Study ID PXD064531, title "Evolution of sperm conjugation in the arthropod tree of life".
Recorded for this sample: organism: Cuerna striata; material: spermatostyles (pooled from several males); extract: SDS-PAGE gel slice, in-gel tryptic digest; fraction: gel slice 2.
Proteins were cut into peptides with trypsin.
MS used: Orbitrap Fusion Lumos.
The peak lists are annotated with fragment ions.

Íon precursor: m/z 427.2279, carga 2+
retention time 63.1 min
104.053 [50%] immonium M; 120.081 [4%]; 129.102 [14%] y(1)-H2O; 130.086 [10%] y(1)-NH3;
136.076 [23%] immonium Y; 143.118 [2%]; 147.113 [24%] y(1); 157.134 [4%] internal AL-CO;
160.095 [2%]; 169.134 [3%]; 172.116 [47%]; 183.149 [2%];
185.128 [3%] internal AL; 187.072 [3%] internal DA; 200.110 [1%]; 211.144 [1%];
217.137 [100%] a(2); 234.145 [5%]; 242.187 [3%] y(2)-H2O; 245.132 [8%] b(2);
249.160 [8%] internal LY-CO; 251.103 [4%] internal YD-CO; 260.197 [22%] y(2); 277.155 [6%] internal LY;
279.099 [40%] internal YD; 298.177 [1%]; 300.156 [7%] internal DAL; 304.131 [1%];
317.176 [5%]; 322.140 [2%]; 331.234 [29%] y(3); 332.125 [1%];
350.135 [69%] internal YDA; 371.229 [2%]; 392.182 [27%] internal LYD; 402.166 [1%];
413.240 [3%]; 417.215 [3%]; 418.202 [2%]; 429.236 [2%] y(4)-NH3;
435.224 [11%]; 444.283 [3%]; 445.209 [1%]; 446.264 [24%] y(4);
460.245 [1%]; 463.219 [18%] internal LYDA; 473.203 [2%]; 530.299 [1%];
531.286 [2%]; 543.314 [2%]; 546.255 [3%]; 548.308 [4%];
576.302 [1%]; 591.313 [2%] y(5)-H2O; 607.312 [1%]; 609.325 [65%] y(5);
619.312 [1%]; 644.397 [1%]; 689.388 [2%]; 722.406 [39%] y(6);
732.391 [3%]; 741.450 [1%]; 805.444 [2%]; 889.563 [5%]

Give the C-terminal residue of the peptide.
K (lysine).

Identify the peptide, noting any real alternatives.
- MLYDALK (99%)

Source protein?
MICOS complex subunit MIC60 (g.31312, A0A1B6F4T9, Cuerna arida), residues 31 to 37 (not unique: other genes encoding it, 1).

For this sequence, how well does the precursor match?
The mass error is -0.3 ppm, as the calculated m/z is 427.2280.

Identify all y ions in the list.
y1, y2, y3, y4, y5 and y6.